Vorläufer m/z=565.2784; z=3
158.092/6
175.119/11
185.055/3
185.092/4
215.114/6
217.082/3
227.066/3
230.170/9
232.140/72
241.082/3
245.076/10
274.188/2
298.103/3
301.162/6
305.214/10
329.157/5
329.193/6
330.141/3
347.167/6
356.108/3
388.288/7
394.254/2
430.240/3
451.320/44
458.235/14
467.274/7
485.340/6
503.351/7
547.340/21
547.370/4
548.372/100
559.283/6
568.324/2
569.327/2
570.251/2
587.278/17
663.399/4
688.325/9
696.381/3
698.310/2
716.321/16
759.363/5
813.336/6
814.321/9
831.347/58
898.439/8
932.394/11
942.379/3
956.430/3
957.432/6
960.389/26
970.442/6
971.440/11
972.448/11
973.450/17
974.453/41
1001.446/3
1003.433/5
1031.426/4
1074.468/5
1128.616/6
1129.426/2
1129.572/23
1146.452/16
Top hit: RTAEEEDEADPK(tmtpro)
Confidence: firm
PTMs: a TMTpro tag on K12 | Calculated mass: 1692.8127 Da | Precursor error: +0.4 ppm | Bonds covered: 9 of 11 | Source protein: Parathymosin (Ptms, Q9D0J8) | Residues: 80-91 | Observed mass: 1692.813 Da
Ions assigned:
- internal-ED-CO, 217.08
- internal-ED-H2O, 227.07
- internal-ED, 245.08
- whole tag, 305.21
- b3, 329.19
- a4, 430.24
- y1, 451.32
- b4, 458.24
- y2, 548.37
- a5, 559.28
- b5-NH3, 570.25
- b5, 587.28
- y3, 663.40
- a6, 688.33
- b6-H2O, 698.31
- b6, 716.32
- b7-H2O, 813.34
- b7-NH3, 814.32
- b7, 831.35
- a8, 932.39
- b8-H2O, 942.38
- b8, 960.39
- a9, 1003.43
- b9, 1031.43
- b10-NH3, 1129.43
- b10, 1146.45

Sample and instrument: The sample material stems from Mus musculus. Conditions of this sample: material: chondrocytes; extract: total protein (unenriched); fraction: 07. Proteolytic enzyme: trypsin. MS instrument: Orbitrap Fusion Lumos.